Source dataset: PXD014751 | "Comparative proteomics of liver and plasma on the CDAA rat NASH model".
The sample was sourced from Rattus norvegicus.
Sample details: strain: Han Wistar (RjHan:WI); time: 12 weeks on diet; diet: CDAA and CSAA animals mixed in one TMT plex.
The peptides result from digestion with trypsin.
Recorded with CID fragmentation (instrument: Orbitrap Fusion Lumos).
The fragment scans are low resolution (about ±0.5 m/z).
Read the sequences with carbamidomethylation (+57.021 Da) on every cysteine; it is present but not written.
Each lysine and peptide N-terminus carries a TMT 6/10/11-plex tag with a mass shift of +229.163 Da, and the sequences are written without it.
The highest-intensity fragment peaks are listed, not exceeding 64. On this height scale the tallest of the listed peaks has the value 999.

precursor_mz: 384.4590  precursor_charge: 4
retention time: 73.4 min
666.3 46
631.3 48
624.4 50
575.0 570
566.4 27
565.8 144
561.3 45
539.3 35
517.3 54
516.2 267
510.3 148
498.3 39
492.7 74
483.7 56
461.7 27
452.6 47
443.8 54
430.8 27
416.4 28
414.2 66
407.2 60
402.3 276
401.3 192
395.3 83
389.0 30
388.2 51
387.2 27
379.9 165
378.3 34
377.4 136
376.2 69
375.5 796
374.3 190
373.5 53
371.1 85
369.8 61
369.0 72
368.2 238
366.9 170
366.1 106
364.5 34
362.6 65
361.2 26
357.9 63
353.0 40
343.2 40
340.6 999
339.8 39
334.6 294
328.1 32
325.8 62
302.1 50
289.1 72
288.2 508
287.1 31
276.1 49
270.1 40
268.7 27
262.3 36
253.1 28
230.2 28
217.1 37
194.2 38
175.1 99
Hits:
#1 IAHDHTDEVIR (99%)
Mods: only the fixed ones
Cleavages seen: 9 of 10
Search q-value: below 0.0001
Species: Rattus norvegicus
Observed mass: 1533.807 Da
Marked peaks:
666.3 46 b4
631.3 48 y5
624.4 50 n/a
575.0 570 b8(2+)
566.4 27 n/a
565.8 144 b8-18(2+)
561.3 45 n/a
539.3 35 n/a
517.3 54 y4 M+1
516.2 267 y4
510.3 148 b7(2+)
498.3 39 n/a
492.7 74 n/a
483.7 56 n/a
461.7 27 n/a
452.6 47 n/a
443.8 54 n/a
430.8 27 n/a
416.4 28 n/a
414.2 66 b2
407.2 60 n/a
402.3 276 b5(2+)
401.3 192 n/a
395.3 83 n/a
389.0 30 n/a
388.2 51 n/a
387.2 27 y3
379.9 165 precursor-18(4+)
378.3 34 n/a
377.4 136 n/a
376.2 69 n/a
375.5 796 n/a
374.3 190 n/a
373.5 53 n/a
371.1 85 n/a
369.8 61 n/a
369.0 72 n/a
368.2 238 n/a
366.9 170 y6(2+)
366.1 106 n/a
364.5 34 n/a
362.6 65 n/a
361.2 26 n/a
357.9 63 n/a
353.0 40 n/a
343.2 40 b1
340.6 999 b7(3+)
339.8 39 n/a
334.6 294 n/a
328.1 32 n/a
325.8 62 n/a
302.1 50 n/a
289.1 72 n/a
288.2 508 y2
287.1 31 n/a
276.1 49 n/a
270.1 40 n/a
268.7 27 n/a
262.3 36 n/a
253.1 28 n/a
230.2 28 n/a
217.1 37 n/a
194.2 38 n/a
175.1 99 y1